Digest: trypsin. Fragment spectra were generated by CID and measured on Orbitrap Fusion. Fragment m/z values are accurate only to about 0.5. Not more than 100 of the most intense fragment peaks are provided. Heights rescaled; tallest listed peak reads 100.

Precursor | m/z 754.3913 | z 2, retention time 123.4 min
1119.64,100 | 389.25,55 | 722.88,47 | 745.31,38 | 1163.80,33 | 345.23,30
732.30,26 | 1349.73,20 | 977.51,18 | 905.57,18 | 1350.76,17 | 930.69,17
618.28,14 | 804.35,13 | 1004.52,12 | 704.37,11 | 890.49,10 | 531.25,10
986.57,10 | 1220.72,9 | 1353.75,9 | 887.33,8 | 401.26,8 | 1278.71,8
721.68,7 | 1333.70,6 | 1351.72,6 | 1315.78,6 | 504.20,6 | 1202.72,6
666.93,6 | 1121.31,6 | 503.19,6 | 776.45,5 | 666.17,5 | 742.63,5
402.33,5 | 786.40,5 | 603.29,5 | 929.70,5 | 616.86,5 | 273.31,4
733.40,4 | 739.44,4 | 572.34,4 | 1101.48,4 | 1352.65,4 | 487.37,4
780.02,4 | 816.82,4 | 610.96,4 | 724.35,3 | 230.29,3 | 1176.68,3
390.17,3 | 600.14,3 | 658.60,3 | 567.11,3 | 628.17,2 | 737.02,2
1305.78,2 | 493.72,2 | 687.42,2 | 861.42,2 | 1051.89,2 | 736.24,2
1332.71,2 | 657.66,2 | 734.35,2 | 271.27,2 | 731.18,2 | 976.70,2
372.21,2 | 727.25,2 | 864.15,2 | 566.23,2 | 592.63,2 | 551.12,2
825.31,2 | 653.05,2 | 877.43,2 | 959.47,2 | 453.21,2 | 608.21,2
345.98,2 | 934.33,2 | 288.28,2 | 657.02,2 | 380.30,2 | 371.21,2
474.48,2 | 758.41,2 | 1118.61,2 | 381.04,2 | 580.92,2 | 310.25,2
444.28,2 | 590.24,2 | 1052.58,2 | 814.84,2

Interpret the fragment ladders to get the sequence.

Precursor m/z = 754.3913, charge = 2+, neutral mass = 1506.768 Da.

y series, C-terminal end first, starting from the mass of water plus a proton (19.018):
y ion 389.25: +370.23 = a stretch that the mass alone does not identify
y ion 504.20: +114.95 = D
y ion 603.29: +99.09 = V
y ion 704.37: +101.08 = T
y ion 890.49: +186.12 = W
y ion 977.51: +87.02 = S
y ion 1163.80: +186.29 = W
MH+ - last y ion: 343.98 = D with the terminal +229.16

b ions in order from the N-terminus, measured from a proton (1.007):
b1 345.23: +344.22 = D with the terminal +229.16
b2 531.25: +186.02 = W
b3 618.28: +87.03 = S
b4 804.35: +186.07 = W
b5 905.57: +101.22 = T
b6 1004.52: +98.95 = V
b7 1119.64: +115.12 = D
b8 1220.72: +101.08 = T
b9 1333.70: +112.98 = L/I
How far from the last b ion to MH+ minus water? 156.06 = R

Assigned peptide [TMT6plex]-DWSWTVDTLR, theoretical mass 1506.767 Da. These steps cannot tell L from I.

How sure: near certain
Assignments: 389.25 (y3), 504.20 (y4), 603.29 (y5), 704.37 (y6), 890.49 (y7), 977.51 (y8), 1163.80 (y9), 345.23 (b1), 531.25 (b2), 618.28 (b3), 804.35 (b4), 905.57 (b5), 1004.52 (b6), 1119.64 (b7), 1220.72 (b8), 1333.70 (b9), 271.27 (y2-NH3), 372.21 (y3-NH3), 687.42 (y6-NH3), 786.40 (b4-H2O), 887.33 (b5-H2O), 986.57 (b6-H2O), 1101.48 (b7-H2O), 1202.72 (b8-H2O), 1315.78 (b9-H2O), 776.45 (a4), 745.31 (prec-H2O 2+), 390.17 (y3 iso1)